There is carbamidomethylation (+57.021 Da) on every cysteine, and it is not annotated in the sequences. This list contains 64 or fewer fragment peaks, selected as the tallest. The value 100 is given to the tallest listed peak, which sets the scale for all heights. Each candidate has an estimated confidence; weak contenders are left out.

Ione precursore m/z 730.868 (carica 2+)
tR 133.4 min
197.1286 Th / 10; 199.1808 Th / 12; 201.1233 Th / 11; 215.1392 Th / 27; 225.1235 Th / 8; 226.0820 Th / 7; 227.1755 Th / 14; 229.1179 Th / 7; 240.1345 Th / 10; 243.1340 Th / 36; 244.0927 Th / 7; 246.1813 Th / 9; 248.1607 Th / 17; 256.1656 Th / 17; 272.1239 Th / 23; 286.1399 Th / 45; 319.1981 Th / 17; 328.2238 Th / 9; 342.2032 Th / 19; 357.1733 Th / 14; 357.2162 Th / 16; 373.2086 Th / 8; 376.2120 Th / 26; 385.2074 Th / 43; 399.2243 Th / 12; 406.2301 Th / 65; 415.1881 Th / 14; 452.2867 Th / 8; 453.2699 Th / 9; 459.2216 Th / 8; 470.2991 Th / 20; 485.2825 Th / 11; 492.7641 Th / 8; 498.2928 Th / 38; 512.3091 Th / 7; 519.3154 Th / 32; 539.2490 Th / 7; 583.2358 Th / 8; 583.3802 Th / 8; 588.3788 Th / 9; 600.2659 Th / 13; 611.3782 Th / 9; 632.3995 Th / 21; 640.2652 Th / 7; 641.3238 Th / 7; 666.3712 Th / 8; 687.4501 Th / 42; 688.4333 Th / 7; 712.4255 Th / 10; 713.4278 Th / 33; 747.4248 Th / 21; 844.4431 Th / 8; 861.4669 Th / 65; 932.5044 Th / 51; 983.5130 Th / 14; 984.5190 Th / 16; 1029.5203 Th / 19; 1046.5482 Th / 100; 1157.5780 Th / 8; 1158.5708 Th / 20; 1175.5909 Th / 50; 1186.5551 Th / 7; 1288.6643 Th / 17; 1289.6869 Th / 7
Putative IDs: {"[Carbamyl]-ELENANDLLSATK": 0.99}
Calculated monoisotopic mass: 1459.7155 Da | Organism: Homo sapiens | Observed mass: 1459.721 Da
Fragment matches: internal LL-CO (199.18), internal LS (201.12), internal LE-CO (215.14), internal LE-H2O (225.12), internal EN-H2O (226.08), internal LL (227.18), internal DL (229.12), internal LE (243.13), internal EN (244.09), y2 (248.16), b2 (286.14), y3 (319.20), internal DLL (342.20), internal LSAT (373.21), y4 (406.23), y5 (519.32), b5-NH3 (583.24), b5 (600.27), y6 (632.40), y7 (747.42), y8-NH3 (844.44), y8 (861.47), y9 (932.50), y10-NH3 (1029.52), y10 (1046.55), y11-H2O (1157.58), y11-NH3 (1158.57), y11 (1175.59), y12 (1288.66)

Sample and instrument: This sample is of Homo sapiens origin. Recorded for this sample: run type: fraction series; material: cell lysate tryptic digest; method: 2D SCX-RP UHPLC-MS/MS, long gradients; fraction: SCX flow-through. Digested with trypsin. Fragmentation | HCD.